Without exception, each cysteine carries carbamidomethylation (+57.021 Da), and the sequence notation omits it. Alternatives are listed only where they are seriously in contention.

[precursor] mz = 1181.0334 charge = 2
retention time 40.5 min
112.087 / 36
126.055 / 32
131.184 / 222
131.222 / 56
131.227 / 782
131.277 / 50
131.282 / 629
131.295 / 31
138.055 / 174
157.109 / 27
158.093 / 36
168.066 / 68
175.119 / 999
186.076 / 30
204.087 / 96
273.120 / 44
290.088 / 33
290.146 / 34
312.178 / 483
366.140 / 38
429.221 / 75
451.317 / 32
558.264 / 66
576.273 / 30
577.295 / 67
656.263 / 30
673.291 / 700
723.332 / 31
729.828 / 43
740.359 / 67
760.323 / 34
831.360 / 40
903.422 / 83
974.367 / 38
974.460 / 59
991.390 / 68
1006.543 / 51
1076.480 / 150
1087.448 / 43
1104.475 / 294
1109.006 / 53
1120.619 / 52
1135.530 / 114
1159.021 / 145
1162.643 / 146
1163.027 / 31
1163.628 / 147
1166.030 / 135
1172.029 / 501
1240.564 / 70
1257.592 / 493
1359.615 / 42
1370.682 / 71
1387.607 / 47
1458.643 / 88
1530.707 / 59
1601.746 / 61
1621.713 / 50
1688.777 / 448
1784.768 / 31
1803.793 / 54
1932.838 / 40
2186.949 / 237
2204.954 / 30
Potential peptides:
1. SGAGREDSACIPWAYYSTVDR: 99%
Modified residues: only the fixed ones
Calculated monoisotopic mass: 2360.0492 Da
Error: +1.3 ppm
Intensity explained: 60%
Cleavages seen: 15 of 20
Order not shown by the fragments: S1-G2, A3-G4, P12-W13, S17-V19
Matched peaks:
175.119	y1
673.291	b7
1172.029	parent-18^2+
1257.592	y10
1688.777	y14
1104.475	b11
2186.949	b20
1076.480	a11
1458.643	b14
903.422	y7
429.221	b5
1370.682	y11
1240.564	y10-17
991.390	b10
577.295	y5
740.359	y6
558.264	b6
1601.746	y13
1530.707	y12
974.460	y8
1803.793	y15
1109.006	y19^2+
1621.713	b15
1387.607	b13
273.120	b4
1087.448	b11-17
729.828	b14^2+
1359.615	a13
1932.838	y16
831.360	b9
974.367	b10-17
112.087	immonium R-17
158.093	y1-17
290.146	y2
760.323	b8
723.332	y6-17
1784.768	b16
656.263	b7-17
157.109	y1-18

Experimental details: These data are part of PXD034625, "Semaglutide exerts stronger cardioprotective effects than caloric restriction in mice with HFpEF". Sample from Mus musculus. Experimental condition: material: blood plasma. The peptides come from proteins digested with trypsin. Fragmented by HCD.